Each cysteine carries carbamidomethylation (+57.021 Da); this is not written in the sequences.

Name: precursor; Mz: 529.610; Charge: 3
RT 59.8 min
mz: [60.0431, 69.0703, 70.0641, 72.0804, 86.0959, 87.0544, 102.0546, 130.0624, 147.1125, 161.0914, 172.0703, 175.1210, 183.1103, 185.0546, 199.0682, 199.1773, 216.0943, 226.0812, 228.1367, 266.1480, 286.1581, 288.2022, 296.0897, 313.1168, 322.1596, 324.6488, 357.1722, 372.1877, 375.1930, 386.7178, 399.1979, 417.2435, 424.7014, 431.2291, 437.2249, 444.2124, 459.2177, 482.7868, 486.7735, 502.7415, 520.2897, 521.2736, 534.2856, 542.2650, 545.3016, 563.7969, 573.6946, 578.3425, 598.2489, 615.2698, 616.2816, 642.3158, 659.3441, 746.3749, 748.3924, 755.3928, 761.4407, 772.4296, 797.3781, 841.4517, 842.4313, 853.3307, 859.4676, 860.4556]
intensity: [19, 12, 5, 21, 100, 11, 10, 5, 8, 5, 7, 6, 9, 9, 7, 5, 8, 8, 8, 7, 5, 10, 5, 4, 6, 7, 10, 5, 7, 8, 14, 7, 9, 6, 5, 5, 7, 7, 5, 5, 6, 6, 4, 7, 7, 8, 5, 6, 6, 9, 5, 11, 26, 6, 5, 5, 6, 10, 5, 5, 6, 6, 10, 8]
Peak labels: 60.0431 (imm. S); 86.0959 (imm. L/I); 87.0544 (a1); 102.0546 (imm. E); 172.0703 (int GN); 175.1210 (y1); 216.0943 (a2); 226.0812 (b2-H2O); 288.2022 (y2); 357.1722 (b3); 372.1877 (int LSGN); 386.7178 (y6++); 417.2435 (y3); 444.2124 (b4); 486.7735 (y8++); 545.3016 (y4); 563.7969 (y10-NH3++); 598.2489 (b6-NH3); 615.2698 (b6); 642.3158 (y5-NH3); 659.3441 (y5); 755.3928 (y6-NH3); 772.4296 (y6); 797.3781 (b8-H2O); 841.4517 (y7-H2O); 842.4313 (y7-NH3); 859.4676 (y7)
Interpretation: NELSGNISLNQELR - high
Modified residues: none | Theoretical neutral mass: 1585.8060 Da | Bond coverage: 10 of 13 | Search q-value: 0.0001 | Source protein: Patatin (rssA, I3RBH0) | Order not shown by the fragments: N1-L3, G5-N6

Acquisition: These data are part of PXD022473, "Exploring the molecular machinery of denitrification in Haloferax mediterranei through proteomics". The sample was prepared from Haloferax mediterranei ATCC 33500. Membrane pellet solubilised with Triton X-100, enriched by DEAE-Sepharose then Q-Sepharose; TCA precipitation, reduction, alkylation, trypsin in-solution digestion, C18 desalting; Agilent 1290 LC with AdvanceBio peptide mapping column, 6550 QTOF, positive ESI, Auto MS/MS top 20. Sample conditions: strain: R-4 (ATCC 33500); material: membrane fraction (detergent micelles); genotype: wild type; treatment: anaerobic with 50 mM nitrate (denitrifying); time: 6 days anaerobic incubation; medium: 20% salt water with 0.5% yeast extract; extract: Triton X-100 solubilised membrane proteins; method: reversed-phase peptide LC, positive ESI QTOF, Auto MS/MS. Proteins were subjected to digestion with trypsin. Fragmentation: CID.